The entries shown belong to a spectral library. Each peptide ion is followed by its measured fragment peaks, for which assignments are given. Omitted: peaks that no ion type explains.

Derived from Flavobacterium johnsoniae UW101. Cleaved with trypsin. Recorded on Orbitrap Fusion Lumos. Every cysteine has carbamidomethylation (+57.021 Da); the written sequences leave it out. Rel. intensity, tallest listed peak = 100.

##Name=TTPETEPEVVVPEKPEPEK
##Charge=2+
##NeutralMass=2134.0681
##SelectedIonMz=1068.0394
ProductMz	RelativeIntensity [%]	assignment
1706.888	5.1	y15
1605.831	5.2	y14
1476.794	72.9	y13
1250.703	9.1	y11
1151.632	20.3	y10
1052.562	28.4	y9
966.993	11.0	y17++
957.996	3.1	y17-H2O++
953.495	100.0	y8
935.482	5.5	y8-H2O
856.442	2.7	y7
738.904	6.4	y13++
727.399	13.8	y6
683.289	2.6	PETEPE internal
659.289	4.1	b6
641.278	6.4	b6-H2O
599.304	31.5	y5
581.294	11.2	y5-H2O
530.245	2.8	b5
524.309	9.2	PEVVV internal
512.238	2.5	b5-H2O
484.239	2.7	y4-H2O
457.194	29.0	PETE internal
454.267	2.7	VPEK internal
429.199	7.6	b4
425.240	15.6	PEVV internal
411.188	5.8	b4-H2O
373.208	21.7	y3
355.198	19.6	y3-H2O
328.151	20.3	TPE internal
326.171	15.3	PEV internal
310.140	22.4	TPE-H2O internal
282.145	2.6	b3-H2O
231.097	2.5	ET internal
227.103	38.9	PE internal
203.102	4.8	b2
199.108	9.6	TP internal
175.108	3.0	a2
How sure: near certain, 99%

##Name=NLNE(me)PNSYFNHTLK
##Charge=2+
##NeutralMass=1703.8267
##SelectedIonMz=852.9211
ProductMz	RelativeIntensity [%]	assignment
1477.704	8.6	y12
1460.686	5.2	y12-NH3
1363.660	9.4	y11
1346.641	4.3	y11-NH3
1345.646	2.2	y11-H2O
1220.604	100.0	y10
1203.582	22.1	y10-NH3
1202.593	15.0	y10-H2O
1123.553	10.3	y9
1106.526	3.3	y9-NH3
1009.508	12.4	y8
991.498	2.4	y8-H2O
922.479	8.7	y7
759.414	11.3	y6
742.390	2.2	y6-NH3
741.402	2.2	y6-H2O
723.309	2.4	PNSYFN internal
673.330	3.8	y11-H2O++
612.347	11.2	y5
610.807	8.6	y10++
602.295	3.2	y10-NH3++
601.801	2.7	y10-H2O++
498.304	10.1	y4
485.236	17.7	b4
480.293	2.6	y4-H2O
468.209	2.8	b4-NH3
361.245	6.5	y3
342.177	32.8	b3
325.151	6.7	b3-NH3
324.167	3.8	b3-H2O
299.135	2.5	PNS internal
260.197	3.6	y2
258.109	9.6	NE(me) internal
230.114	16.1	NE(me)-CO internal
228.134	53.2	b2
212.103	4.3	PN internal
211.108	7.5	b2-NH3
200.139	33.3	a2
147.113	4.3	y1
How sure: very likely, 90%

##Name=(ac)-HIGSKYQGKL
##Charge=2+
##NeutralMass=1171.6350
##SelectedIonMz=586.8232
ProductMz	RelativeIntensity [%]	assignment
993.571	37.0	y9
895.439	24.8	b8-H2O
880.487	68.4	y8
862.476	19.2	y8-H2O
838.419	29.6	b7-H2O
710.360	12.9	b6-H2O
608.339	31.1	y5
577.818	100.0	p-H2O++
547.296	21.2	b5-H2O
521.276	39.2	b9++
512.272	34.3	b9-H2O++
477.245	10.6	KYQG internal
445.275	14.1	y4
428.251	13.6	y4-NH3
332.173	6.2	b3-H2O
317.218	25.2	y3
293.160	35.2	b2
292.128	9.1	YQ internal
275.150	16.3	b2-H2O
265.165	57.5	a2
260.196	20.6	y2
186.123	67.1	GK internal
180.077	6.1	b1
152.081	57.3	a1
136.075	12.8	imm. Y
110.071	15.3	imm. H
How sure: very likely, 85%